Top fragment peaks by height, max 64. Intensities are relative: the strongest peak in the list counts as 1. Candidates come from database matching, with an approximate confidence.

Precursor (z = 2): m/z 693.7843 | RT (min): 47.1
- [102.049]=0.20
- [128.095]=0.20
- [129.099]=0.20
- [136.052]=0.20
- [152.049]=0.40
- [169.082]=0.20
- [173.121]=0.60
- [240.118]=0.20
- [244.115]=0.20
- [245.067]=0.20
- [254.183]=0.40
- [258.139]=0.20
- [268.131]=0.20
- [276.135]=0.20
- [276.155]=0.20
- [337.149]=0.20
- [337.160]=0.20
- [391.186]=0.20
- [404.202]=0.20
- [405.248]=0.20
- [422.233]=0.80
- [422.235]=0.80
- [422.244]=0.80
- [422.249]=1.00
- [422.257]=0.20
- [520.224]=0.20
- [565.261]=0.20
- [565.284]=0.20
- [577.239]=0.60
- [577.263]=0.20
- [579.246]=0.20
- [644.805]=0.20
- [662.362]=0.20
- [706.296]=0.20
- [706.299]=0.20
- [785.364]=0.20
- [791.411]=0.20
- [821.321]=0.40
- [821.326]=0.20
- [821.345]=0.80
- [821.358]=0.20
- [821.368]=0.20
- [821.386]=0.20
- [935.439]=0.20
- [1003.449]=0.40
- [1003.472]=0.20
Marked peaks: b3-H2O at 268.131 | y2 at 276.155 | y3 at 391.186 | y4 at 520.224 | y5 at 577.239 | y6 at 706.296 | y7 at 821.321
First choice: EGVS[+79.9663]LDEGEDEK (0.90)
Modifications: phosphorylation on S4 | Monoisotopic mass: 1385.5236 Da | Error: +22.0 ppm | Matched intensity: 14% | Species: Chlamydomonas reinhardtii | Precursor neutral mass: 1385.554 Da | Order taken from the database: E1-L5, E11-K12

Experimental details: Sample origin: Chlamydomonas reinhardtii. Protease used: trypsin. The peptides were measured on TripleTOF 5600.